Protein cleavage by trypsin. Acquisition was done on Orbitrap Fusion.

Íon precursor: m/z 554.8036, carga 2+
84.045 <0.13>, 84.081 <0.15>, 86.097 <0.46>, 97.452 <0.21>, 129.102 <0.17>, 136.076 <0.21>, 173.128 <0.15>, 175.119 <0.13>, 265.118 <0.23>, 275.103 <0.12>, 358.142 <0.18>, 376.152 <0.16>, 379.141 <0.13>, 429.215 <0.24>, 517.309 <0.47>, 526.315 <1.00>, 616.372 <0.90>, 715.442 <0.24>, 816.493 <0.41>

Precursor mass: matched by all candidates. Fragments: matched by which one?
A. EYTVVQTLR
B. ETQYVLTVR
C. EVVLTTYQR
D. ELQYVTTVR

A
The number of matched b and y ions is 5 for A, 1 for B, 1 for C and 1 for D.

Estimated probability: 0.99
What each peak is:
m/z 84.045: Imm-E-H2O
m/z 86.097: Imm-L/I
m/z 136.076: Imm-Y
m/z 175.119: y(1)+
m/z 265.118: a(2)+
m/z 275.103: b(2)-H2O+
m/z 376.152: b(3)-H2O+
m/z 517.309: y(4)+
m/z 616.372: y(5)+
m/z 715.442: y(6)+
m/z 816.493: y(7)+